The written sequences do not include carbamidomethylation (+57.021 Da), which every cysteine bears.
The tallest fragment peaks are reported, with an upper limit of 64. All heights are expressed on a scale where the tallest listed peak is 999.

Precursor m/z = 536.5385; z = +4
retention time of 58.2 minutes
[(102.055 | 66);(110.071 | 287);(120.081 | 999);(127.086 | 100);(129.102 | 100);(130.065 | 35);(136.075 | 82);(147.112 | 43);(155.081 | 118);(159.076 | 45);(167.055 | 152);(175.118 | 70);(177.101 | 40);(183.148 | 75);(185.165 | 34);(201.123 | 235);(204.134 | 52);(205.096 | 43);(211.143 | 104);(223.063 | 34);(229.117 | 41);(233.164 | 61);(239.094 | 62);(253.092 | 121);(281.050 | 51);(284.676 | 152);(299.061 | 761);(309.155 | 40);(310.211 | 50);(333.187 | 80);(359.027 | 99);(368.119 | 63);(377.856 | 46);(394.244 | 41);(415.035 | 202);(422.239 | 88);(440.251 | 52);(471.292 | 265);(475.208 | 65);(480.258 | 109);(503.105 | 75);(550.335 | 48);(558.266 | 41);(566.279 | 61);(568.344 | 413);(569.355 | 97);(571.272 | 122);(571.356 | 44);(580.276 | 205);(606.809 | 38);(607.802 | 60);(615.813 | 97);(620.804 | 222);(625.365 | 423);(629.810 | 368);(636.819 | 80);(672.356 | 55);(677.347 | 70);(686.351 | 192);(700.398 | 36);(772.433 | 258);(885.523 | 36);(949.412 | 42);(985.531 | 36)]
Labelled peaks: y1 (147.112), y2 (204.134), y5 (471.292), y6 (568.344), y6++ (284.676), y7 (625.365), y8 (772.433), y9 (885.523), b2 (253.092), b3 (368.119), b8 (949.412), b8++ (475.208), b10++ (580.276), b11++ (629.810), b12++ (686.351), y1-H2O (129.102), b10-H2O++ (571.272), b11-H2O++ (620.804), b12-H2O++ (677.347), internal GP-CO (127.086), internal GP (155.081), internal FG-CO (177.101), internal PL-CO (183.148), internal FG (205.096), internal PL (211.143), internal GPPG (309.155), internal PLV (310.211), internal PPGIG (422.239), imm(H) (110.071), imm(F) (120.081)
Likeliest peptide: HDDSKQHTPLVLFGPPGIGK (confidence 99%)
Modified residues: none
Formula: C97H151N27O28
Calculated monoisotopic mass: 2142.1222 Da
Intensity explained: 62%
Taxon: Homo sapiens

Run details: The sample material stems from Homo sapiens. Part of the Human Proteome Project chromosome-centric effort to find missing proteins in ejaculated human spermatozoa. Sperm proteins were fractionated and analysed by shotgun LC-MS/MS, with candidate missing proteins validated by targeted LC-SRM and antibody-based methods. Sample conditions: material: ejaculated spermatozoa. For digestion, trypsin was used. For these spectra the fragmentation method was HCD.